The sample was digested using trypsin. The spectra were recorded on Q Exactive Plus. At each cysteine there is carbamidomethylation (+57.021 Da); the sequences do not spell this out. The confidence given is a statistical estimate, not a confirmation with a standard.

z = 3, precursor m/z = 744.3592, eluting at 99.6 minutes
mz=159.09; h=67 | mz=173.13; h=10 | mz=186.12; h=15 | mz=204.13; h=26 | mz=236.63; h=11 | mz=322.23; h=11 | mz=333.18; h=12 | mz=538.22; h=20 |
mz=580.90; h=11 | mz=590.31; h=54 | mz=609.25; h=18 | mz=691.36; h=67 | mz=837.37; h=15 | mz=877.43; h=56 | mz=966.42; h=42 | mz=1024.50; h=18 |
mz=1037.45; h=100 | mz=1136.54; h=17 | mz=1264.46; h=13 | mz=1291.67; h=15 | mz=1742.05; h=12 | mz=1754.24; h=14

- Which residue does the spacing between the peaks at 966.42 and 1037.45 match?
  The observed gap, 71.03, agrees with the residue mass of alanine (A), 71.04.

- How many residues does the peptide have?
  It has 21 residues.

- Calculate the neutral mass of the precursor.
  The m/z less the proton mass (1.00728), all multiplied by 3, is 2230.056 Da.

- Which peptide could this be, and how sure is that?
  DDAVHALDEAVAFWTGSLEGK (99%)

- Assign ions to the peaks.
  204.13 (y2) | 333.18 (y3) | 590.31 (y6) | 691.36 (y7) | 877.43 (y8) | 1024.50 (y9) | 538.22 (b5) | 609.25 (b6) | 837.37 (b8) | 966.42 (b9) | 1037.45 (b10) | 1136.54 (b11) | 186.12 (y2-H2O) | 159.09 (W immonium)